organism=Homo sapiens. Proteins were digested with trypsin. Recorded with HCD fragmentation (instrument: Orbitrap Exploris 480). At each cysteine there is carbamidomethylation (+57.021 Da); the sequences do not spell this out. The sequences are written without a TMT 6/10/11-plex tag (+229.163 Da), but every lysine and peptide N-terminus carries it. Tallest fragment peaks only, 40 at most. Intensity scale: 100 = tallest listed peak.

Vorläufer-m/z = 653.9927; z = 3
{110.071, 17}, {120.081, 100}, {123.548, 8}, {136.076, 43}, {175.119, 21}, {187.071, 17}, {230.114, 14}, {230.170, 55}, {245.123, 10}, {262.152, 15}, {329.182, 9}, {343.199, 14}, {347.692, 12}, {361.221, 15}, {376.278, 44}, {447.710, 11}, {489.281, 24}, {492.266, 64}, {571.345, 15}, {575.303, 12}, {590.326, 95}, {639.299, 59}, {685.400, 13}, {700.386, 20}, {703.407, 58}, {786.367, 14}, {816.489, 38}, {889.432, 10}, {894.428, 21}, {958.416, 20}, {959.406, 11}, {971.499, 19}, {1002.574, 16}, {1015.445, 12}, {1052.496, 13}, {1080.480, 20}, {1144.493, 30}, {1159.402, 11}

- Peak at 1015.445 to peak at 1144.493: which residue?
  A residue mass of 129.043, that of glutamate (E), matches the observed gap of 129.048.

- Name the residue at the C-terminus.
  Arginine, written R.

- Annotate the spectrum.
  {"175.119": "y1", "262.152": "y2", "361.221": "y3", "489.281": "y4", "590.326": "y5", "703.407": "y6", "816.489": "y7", "1002.574": "y9", "492.266": "b2", "639.299": "b3", "786.367": "b4", "958.416": "b6", "1015.445": "b7", "1144.493": "b8", "245.123": "y2-NH3", "685.400": "y6-H2O", "343.199": "y6-H2O 2+", "575.303": "b3-CH4SO", "1080.480": "b8-CH4SO", "187.071": "internal GE", "230.114": "internal TQ", "329.182": "internal TQV", "120.081": "F immonium", "230.170": "intact tag"}

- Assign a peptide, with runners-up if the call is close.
  FDM[Oxidation]FGDGELLTQVSR, probability 99%

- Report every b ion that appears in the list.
  b2, b3, b4, b6, b7 and b8.

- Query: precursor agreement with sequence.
  The expected m/z is 653.9943, making the error -2.4 ppm.

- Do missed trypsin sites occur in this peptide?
  No.

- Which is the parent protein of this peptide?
  Retinol-binding protein 3 (RBP3, P10745), residues 1047 to 1061.